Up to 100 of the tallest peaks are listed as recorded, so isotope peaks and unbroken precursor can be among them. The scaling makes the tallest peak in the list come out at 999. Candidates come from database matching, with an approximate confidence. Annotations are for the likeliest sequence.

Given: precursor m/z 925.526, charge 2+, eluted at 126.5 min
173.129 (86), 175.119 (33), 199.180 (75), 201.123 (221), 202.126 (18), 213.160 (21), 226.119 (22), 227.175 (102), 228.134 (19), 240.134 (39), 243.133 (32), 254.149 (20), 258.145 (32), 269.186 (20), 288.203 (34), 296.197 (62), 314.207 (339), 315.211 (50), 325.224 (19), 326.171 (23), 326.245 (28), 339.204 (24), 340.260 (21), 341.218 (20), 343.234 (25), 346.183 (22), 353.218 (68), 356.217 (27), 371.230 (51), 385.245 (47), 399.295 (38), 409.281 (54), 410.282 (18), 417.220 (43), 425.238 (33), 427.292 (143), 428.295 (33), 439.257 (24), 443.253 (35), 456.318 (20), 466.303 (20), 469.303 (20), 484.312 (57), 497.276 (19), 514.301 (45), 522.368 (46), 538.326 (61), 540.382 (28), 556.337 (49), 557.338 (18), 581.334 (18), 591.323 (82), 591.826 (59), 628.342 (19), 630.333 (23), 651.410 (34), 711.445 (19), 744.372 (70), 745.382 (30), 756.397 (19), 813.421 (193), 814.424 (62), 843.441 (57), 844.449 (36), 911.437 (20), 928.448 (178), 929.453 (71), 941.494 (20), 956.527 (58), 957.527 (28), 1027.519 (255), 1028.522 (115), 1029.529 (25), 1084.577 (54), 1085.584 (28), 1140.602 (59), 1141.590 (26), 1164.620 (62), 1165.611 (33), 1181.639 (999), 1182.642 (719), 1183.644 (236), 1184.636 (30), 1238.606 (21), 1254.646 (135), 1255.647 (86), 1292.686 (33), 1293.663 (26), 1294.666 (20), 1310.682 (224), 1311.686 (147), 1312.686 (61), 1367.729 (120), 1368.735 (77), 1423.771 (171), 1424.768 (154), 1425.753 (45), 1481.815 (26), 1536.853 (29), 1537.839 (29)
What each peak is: y1 +R at 175.12, y3 +NG at 346.18, y4 +A at 417.22, y6 +NV at 630.33, y7 +N at 744.37, y8 +V at 843.44, y9 +L at 956.53, y11 +GA at 1084.58, y12 +P at 1181.64, y12^2+ at 591.32, y13 +E at 1310.68, y14 +L at 1423.77, y15 +I at 1536.85, b2 +TV at 201.12, b3 +L at 314.21, b4 +I at 427.29, b5 +L at 540.38, y12-NH3 at 1164.62, y13-NH3 at 1293.66, b3-H2O at 296.20, b4-H2O at 409.28, b5-H2O at 522.37, b6-H2O at 651.41, a2 at 173.13, a4 at 399.30, int LI-CO at 199.18, int VL at 213.16, int PGA at 226.12, int LI at 227.18, int LE at 243.13, int VLI at 326.25, int PGAL at 339.20, int LIL at 340.26, int GALV at 341.22, int ILE at 356.22, int LILE at 469.30, b2 M+1 at 202.13, b3 M+1 at 315.21, b4-H2O M+1 at 410.28, b4 M+1 at 428.30, y12^2+ M+1 at 591.83, y8 M+1 at 844.45, y9 M+1 at 957.53, y11 M+1 at 1085.58, y12 M+1 at 1182.64, y12 M+2 at 1183.64, y13-NH3 M+1 at 1294.67, y13 M+1 at 1311.69, y13 M+2 at 1312.69, y14 M+1 at 1424.77
Likeliest peptide: TVLILEPGALVNNVANGR (99%)
Modifications: none
Protein match: histidine kinase (B9G79_02145, A0A1Z3N4Q8)
Residues: 661-678
Taxon: Bdellovibrio bacteriovorus
Observed mass: 1849.037 Da

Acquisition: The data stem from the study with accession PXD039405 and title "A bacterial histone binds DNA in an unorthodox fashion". Recorded for this sample: organism: Bdellovibrio bacteriovorus; material: cells; extract: whole cell extract; method: Q Exactive, HCD, 120 min gradient. The protease used was trypsin. The fragments were produced by HCD.